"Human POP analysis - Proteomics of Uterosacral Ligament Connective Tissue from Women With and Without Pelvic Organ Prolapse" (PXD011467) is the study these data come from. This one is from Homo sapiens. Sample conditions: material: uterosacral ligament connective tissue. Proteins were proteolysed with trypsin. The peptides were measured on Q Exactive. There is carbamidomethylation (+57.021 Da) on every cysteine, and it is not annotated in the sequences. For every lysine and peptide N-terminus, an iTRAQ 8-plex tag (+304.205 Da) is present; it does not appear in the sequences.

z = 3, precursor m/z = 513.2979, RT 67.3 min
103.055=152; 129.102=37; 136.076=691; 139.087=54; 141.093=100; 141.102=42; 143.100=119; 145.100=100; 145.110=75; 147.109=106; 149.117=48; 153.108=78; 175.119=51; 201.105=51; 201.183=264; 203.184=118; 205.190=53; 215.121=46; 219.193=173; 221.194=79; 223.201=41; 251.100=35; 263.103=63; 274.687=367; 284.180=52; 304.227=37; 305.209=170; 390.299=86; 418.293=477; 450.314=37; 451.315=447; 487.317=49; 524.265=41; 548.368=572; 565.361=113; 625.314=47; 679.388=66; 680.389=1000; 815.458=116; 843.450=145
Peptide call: LFDYFPK
How sure: very strong
Lower-ranked matches: none found
Modified residues: only the fixed ones
Chemical formula: C62[13C]14H112N14[15N]2O17
Matched intensity: 66%
Bonds covered: 6 of 6
Source protein: Cytochrome c1, heme protein, mitochondrial (CYC1, P08574)
Protein positions: 171-177
Species: Homo sapiens
Interpreted peaks:
103.055=152 "unassigned"; 129.102=37 "unassigned"; 136.076=691 "Y immonium"; 139.087=54 "unassigned"; 141.093=100 "unassigned"; 141.102=42 "unassigned"; 143.100=119 "unassigned"; 145.100=100 "unassigned"; 145.110=75 "unassigned"; 147.109=106 "unassigned"; 149.117=48 "unassigned"; 153.108=78 "unassigned"; 175.119=51 "unassigned"; 201.105=51 "unassigned"; 201.183=264 "unassigned"; 203.184=118 "unassigned"; 205.190=53 "unassigned"; 215.121=46 "unassigned"; 219.193=173 "unassigned"; 221.194=79 "unassigned"; 223.201=41 "unassigned"; 251.100=35 "unassigned"; 263.103=63 "internal FD"; 274.687=367 "y2^2"; 284.180=52 "unassigned"; 304.227=37 "unassigned"; 305.209=170 "whole tag"; 390.299=86 "a1"; 418.293=477 "b1"; 450.314=37 "unassigned"; 451.315=447 "y1"; 487.317=49 "unassigned"; 524.265=41 "unassigned"; 548.368=572 "y2"; 565.361=113 "b2"; 625.314=47 "unassigned"; 679.388=66 "unassigned"; 680.389=1000 "b3"; 815.458=116 "a4"; 843.450=145 "b4"